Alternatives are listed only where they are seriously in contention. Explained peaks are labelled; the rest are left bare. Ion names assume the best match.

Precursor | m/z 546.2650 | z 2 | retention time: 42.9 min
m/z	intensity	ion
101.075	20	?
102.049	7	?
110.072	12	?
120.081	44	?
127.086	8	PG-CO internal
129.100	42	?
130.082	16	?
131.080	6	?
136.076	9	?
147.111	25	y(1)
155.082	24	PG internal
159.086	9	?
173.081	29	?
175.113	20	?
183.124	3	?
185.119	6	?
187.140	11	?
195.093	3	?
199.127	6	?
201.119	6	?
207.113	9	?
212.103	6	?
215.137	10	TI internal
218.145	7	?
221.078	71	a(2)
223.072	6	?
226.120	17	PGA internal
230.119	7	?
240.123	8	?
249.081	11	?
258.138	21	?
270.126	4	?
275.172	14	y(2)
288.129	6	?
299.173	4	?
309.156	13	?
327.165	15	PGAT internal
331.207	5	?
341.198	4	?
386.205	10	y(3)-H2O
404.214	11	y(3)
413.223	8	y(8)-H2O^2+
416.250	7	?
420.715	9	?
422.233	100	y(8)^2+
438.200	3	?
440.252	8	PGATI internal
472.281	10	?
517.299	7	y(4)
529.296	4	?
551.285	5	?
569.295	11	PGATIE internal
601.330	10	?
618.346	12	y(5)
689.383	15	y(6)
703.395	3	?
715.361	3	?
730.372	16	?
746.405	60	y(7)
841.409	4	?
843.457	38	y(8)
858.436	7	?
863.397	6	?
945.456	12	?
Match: C[Methylthio]VPGATIEQK 0.99
Modified residues: methylthio (MMTS) blocking on C1
Formula: C45H78N12O15S2
Precursor mass error: +0.3 ppm
Bonds covered: 8 of 9
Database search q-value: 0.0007
Specificity: one end was not made by the enzyme

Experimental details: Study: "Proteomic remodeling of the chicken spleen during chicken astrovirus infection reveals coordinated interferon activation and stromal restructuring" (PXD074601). Sample from Gallus gallus. The study asks how chicken astrovirus infection, linked to white chick syndrome, changes the spleen proteome. Twenty-one-day-old specific-pathogen-free White Leghorn chickens were orally infected with the virus or given PBS, and spleens taken 4 days later were compared by label-free quantitative proteomics and integrated with earlier RNA-seq data. Recorded for this sample: strain: specific-pathogen-free White Leghorn; material: spleen; time: 4 days post-infection. Protein digestion was performed with trypsin. What were the spectra measured on? Q Exactive.